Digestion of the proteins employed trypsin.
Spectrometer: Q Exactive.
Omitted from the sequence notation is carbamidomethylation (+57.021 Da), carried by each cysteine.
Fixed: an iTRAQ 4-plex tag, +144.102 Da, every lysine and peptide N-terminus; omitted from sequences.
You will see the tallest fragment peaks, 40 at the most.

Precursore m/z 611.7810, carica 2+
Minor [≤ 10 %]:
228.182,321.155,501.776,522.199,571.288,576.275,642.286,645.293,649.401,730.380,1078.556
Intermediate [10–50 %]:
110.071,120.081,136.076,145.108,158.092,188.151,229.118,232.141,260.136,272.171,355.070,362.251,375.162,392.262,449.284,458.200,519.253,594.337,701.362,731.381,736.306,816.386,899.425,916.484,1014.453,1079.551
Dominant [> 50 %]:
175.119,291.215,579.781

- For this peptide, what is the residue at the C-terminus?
  Arginine, R.

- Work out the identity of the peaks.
    175.119 y(1) +R
  701.362 y(5)
  816.386 y(6) +D
  260.136 b(1) +D
  522.199 b(3) +M(+15.99)D
  158.092 y(1)-NH3
  321.155 y(2)-NH3
  899.425 y(7)-CH4SO
  458.200 b(3)-CH4SO
  571.288 b(4)-CH4SO
  232.141 a(1)
  579.781 prec-CH4SO 2+
  136.076 imm Y
  145.108 tag ion

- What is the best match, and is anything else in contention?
  DM(+15.99)DLYSYR (99%)

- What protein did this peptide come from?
  Methylmalonate-semialdehyde/malonate-semialdehyde dehydrogenase [acylating], mitochondrial (Aldh6a1, Q9EQ20), residues 166 to 173.

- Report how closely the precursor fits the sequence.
  The deviation from the calculated m/z of 611.7802 is +1.4 ppm.